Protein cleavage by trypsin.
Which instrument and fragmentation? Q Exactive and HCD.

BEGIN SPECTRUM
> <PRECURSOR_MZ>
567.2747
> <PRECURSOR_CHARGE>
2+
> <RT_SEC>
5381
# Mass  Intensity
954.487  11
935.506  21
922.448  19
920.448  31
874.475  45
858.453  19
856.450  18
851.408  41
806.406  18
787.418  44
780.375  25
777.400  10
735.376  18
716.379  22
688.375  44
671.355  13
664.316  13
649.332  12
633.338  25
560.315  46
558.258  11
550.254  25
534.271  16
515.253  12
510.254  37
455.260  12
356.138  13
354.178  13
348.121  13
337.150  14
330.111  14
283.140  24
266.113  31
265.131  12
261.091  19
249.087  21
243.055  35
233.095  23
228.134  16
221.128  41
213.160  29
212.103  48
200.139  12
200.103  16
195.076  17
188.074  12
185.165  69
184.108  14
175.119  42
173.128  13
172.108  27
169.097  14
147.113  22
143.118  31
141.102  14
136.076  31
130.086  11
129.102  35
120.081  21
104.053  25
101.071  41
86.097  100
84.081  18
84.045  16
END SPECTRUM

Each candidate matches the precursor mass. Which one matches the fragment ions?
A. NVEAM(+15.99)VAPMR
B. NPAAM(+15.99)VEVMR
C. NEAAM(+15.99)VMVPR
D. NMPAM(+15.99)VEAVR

Candidate B.

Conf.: 95%
Runners-up: NPAAMVEVM(+15.99)R (5%)
Peak identities, taking the likeliest candidate:
- y1, 175.119
- y4, 534.271
- y5, 633.338
- y6, 780.375
- y7, 851.408
- y8, 922.448
- y9++, 510.254
- b2, 212.103
- b3, 283.140
- b4, 354.178
- y6-CH4SO, 716.379
- y7-CH4SO, 787.418
- y8-CH4SO, 858.453
- b2-NH3, 195.076
- b3-H2O, 265.131
- b3-NH3, 266.113
- b4-NH3, 337.150
- a2, 184.108
- imm. E-H2O, 84.045
- imm. M, 104.053